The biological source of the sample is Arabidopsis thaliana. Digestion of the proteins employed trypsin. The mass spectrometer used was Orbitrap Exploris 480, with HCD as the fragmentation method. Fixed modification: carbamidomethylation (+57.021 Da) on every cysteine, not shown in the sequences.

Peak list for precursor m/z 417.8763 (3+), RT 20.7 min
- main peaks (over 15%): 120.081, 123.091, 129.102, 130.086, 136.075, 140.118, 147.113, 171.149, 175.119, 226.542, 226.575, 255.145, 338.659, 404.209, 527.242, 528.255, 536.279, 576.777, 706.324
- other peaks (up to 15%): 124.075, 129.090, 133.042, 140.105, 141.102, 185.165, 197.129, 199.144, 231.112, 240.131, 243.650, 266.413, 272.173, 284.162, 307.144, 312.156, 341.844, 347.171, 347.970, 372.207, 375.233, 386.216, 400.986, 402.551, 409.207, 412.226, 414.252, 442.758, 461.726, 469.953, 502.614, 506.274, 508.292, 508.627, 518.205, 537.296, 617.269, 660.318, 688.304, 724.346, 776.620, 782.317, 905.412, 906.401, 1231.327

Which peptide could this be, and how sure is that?
VVMDRDTYPR [confident, 99%]

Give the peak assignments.
- imm Y, 136.075
- a2, 171.149
- y1, 175.119
- b2, 199.144
- y2-NH3, 255.145
- y2, 272.173
- y6^2, 404.209
- y7^2, 461.726
- internal MDRD, 518.205
- y8^2, 527.242
- y4, 536.279
- y9^2, 576.777
- y7-NH3, 905.412

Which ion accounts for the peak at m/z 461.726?
The ion observed at m/z 461.726 is y7^2. It represents the last 7 residues (DRDTYPR), charge 2+.

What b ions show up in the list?
b2.